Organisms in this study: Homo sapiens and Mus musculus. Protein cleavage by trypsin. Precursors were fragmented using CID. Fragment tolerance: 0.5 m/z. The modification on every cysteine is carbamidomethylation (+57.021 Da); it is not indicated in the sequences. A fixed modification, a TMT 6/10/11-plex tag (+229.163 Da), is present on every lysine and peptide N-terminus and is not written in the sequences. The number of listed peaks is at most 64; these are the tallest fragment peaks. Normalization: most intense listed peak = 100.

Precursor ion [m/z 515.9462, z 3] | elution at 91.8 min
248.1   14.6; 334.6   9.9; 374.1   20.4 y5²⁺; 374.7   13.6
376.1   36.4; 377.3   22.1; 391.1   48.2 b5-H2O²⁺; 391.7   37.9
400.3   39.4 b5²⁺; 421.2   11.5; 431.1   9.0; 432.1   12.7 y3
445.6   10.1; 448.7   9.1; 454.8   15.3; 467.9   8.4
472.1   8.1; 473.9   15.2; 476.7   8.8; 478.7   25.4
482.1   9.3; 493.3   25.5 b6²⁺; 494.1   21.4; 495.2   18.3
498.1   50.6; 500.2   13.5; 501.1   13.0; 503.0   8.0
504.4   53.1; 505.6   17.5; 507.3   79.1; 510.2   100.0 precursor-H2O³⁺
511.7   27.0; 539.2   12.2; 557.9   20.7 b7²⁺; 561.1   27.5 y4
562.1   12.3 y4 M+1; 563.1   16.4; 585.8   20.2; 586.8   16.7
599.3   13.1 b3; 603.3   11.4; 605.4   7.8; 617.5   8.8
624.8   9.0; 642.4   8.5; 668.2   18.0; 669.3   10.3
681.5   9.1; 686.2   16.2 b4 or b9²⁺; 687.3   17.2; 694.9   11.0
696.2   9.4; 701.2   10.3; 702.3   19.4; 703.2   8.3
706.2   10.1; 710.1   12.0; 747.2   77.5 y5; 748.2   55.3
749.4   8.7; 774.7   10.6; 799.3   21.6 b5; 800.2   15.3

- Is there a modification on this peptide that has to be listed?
  No reportable modification.

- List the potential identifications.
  {"QLQSIWEQER": 0.95}

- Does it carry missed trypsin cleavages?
  Missed sites: 0.